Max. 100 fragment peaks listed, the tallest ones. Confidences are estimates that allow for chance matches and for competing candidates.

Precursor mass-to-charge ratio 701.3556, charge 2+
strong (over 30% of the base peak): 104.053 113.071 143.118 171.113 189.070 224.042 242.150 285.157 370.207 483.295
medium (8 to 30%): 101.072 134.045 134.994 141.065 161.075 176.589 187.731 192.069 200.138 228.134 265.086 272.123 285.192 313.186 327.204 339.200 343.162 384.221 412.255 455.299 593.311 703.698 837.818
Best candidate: AVAAGIVGVQVDGMD 99%
Modifications: none
Molecular formula: C59H100N16O21S
Precursor mass error: -0.2 ppm
Share of listed intensity explained: 74%
Cleavages seen: 7 of 14
Protein match: Pyruvate dehydrogenase E1 component subunit alpha (pdhA, P21881)
Location: 226-240
Measured neutral mass: 1400.697 Da
Order not fixed by the main ion series: A1-V2, V7-G13
Fragment matches: imm Q = 101.07 | imm M = 104.05 | y1 = 134.05 | a2 = 143.12 | GM-CO internal = 161.08 | b2 = 171.11 | GM internal = 189.07 | VQ-CO internal = 200.14 | VQ internal = 228.13 | b3 = 242.15 | y2 = 265.09 | VDG internal = 272.12 | GVQ internal = 285.16 | a4 = 285.19 | b4 = 313.19 | VQV internal = 327.20 | QVD internal = 343.16 | b5 = 370.21 | a6 = 455.30 | b6 = 483.30

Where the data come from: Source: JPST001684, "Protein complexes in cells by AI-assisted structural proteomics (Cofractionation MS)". Species sampled: Bacillus subtilis subsp. subtilis str. 168. Conditions of this sample: strain: 168. The digesting enzyme was trypsin. MS/MS acquired on Q Exactive.